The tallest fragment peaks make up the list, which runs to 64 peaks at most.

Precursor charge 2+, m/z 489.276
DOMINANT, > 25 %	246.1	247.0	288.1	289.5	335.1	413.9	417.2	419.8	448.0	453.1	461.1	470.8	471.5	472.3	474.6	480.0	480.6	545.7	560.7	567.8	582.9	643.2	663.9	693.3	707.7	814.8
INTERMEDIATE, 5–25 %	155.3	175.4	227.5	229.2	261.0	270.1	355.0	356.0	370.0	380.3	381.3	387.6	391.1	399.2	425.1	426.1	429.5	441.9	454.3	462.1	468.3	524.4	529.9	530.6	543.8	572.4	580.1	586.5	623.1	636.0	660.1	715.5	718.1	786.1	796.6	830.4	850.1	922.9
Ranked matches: {"YGNLIELR": 0.99}
Modified residues: none
Monoisotopic mass: 976.5342 Da
Backbone bonds with an ion: 4 of 7
Protein's organism: Trichococcus patagoniensis
Observed mass: 976.537 Da
Fragment matches:
| m/z | ion |
|---|---|
| 288.1 | y2 |
| 417.2 | y3 |
| 643.2 | y5 |
| 335.1 | b3 |
| 448.0 | b4 |
| 270.1 | y2-18 |
| 480.0 | p-18^2 |

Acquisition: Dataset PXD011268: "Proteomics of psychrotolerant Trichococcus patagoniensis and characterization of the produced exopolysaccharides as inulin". Organism: Trichococcus patagoniensis. Sample conditions: strain: DSM 18806T; material: cells; treatment: growth at 0 °C; extract: French press lysate, in-gel tryptic digest; fraction: gel slice b. Digested with trypsin. MS2 spectra: CID, acquired on LTQ Orbitrap. Expect fragment mass errors of up to 0.5 m/z.